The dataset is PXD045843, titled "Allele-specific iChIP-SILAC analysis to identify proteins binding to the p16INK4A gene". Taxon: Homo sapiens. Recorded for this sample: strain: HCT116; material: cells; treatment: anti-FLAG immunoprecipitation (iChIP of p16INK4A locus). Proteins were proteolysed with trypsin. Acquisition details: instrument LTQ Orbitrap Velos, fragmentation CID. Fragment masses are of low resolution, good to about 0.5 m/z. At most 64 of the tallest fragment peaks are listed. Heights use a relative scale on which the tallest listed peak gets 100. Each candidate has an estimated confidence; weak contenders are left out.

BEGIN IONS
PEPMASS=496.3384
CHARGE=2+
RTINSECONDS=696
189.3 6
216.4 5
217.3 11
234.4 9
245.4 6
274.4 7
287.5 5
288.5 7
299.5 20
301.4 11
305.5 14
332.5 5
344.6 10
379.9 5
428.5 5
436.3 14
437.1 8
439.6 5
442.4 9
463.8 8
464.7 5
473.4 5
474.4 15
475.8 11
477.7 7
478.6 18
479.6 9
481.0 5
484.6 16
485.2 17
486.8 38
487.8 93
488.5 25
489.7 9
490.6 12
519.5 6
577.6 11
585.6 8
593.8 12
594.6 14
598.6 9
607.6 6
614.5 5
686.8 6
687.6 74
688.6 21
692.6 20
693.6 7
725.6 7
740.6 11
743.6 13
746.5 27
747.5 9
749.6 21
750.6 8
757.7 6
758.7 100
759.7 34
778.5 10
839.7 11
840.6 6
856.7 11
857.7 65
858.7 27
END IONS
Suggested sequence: K[Label:13C(6)]VAPAPAVVK[Label:13C(6)]
Confidence: 0.98
Other candidates: n/a
Mods: a heavy SILAC label on K1 and a heavy SILAC label on K10
Calculated monoisotopic mass: 990.6629 Da
Precursor error: -0.6 ppm
Intensity explained: 50%
Bonds covered: 6 of 9
Residues the ladder does not order: P4-A5, P6-V8
Fragment ions: 519.5 = y5, 687.6 = y7 +PA, 344.6 = y7^2+, 758.7 = y8 +A, 379.9 = y8^2+, 857.7 = y9 +V, 234.4 = b2 +K[Label:13C(6)]V, 305.5 = b3 +A, 473.4 = b5 +PA, 740.6 = b8 +PAV, 839.7 = b9 +V, 216.4 = b2-H2O, 217.3 = b2-NH3, 288.5 = b3-NH3, 487.8 = precursor-H2O^2+, 688.6 = y7 isotope, 759.7 = y8 isotope, 858.7 = y9 isotope